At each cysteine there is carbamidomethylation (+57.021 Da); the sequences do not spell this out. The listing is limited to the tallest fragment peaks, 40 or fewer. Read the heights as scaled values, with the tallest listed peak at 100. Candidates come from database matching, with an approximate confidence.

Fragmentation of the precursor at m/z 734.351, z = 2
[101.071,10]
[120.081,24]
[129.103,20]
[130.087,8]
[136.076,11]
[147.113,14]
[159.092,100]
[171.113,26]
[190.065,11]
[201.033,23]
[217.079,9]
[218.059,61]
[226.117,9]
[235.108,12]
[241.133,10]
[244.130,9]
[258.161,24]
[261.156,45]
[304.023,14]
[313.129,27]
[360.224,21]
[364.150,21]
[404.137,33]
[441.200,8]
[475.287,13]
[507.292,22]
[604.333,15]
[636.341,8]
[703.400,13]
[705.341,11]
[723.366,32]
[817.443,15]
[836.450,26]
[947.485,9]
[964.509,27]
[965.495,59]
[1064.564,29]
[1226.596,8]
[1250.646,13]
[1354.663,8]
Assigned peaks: y1 (147.11) | y2 (261.16) | y3 (360.22) | y4 (507.29) | y5 (636.34) | y6 (723.37) | y7 (836.45) | y8 (965.50) | y9 (1064.56) | y10 (1250.65) | b2 (218.06) | b3 (404.14) | y1-H2O (129.10) | y1-NH3 (130.09) | y2-NH3 (244.13) | y8-H2O (947.49) | a2 (190.07) | internal SEF (364.15) | imm F (120.08) | imm W (159.09)
Proposed peptide: GCWVELSEFVNK [very strong, 99%]
PTMs: only the fixed ones | Theoretical neutral mass: 1466.6864 Da | Cleavages seen: 10 of 11 | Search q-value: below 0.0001 | Neutral mass: 1466.687 Da

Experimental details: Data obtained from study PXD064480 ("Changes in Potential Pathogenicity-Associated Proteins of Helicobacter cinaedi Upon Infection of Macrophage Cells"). Sample from Helicobacter cinaedi CCUG 18818 = ATCC BAA-847. Sample conditions: strain: ATCC BAA-847. enzyme=trypsin. Data acquired on Q Exactive HF.